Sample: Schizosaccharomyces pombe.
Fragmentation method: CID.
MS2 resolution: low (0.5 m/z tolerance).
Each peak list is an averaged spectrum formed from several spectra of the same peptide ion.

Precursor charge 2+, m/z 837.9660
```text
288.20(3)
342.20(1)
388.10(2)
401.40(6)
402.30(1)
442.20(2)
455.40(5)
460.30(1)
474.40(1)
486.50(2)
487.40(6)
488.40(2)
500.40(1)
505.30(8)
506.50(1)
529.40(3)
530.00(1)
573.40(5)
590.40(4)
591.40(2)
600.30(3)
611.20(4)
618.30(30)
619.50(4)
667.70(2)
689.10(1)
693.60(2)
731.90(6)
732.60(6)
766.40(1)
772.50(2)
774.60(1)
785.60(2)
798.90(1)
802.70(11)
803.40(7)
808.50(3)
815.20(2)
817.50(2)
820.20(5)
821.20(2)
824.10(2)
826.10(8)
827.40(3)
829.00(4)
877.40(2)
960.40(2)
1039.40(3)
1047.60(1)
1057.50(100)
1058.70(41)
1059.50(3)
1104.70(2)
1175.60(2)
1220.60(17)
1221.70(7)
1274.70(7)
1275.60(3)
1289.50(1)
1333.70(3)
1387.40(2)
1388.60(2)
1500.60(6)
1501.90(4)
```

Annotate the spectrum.
* 1057.50 = y9
* 1058.70 = y9 iso1
* 618.30 = b5
* 1220.60 = y10
* 1274.70 = b11
* 1221.70 = y10 iso1
* 401.40 = y3
* 731.90 = y12++
* 455.40 = b4
* 590.40 = a5
* 829.00 = precursor-H2O++
* 600.30 = b5-H2O
* 1275.60 = b11 iso1
* 288.20 = y2
* 529.40 = y9++
* 1333.70 = y11
* 1175.60 = b10
* 402.30 = y3 iso1
* 500.40 = y4

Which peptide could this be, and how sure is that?
VIELYPQTC(+57.02)AVLIR
How sure: 99%

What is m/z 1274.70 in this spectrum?
At m/z 1274.70 the ion is b11, which denotes the first 11 residues (VIELYPQTCAV), charge 1+.

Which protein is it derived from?
Methylthioribulose-1-phosphate dehydratase-like protein (SPAC9.06c, Q9UT22), residues 153 to 166.

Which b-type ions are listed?
b4, b5, b10 and b11.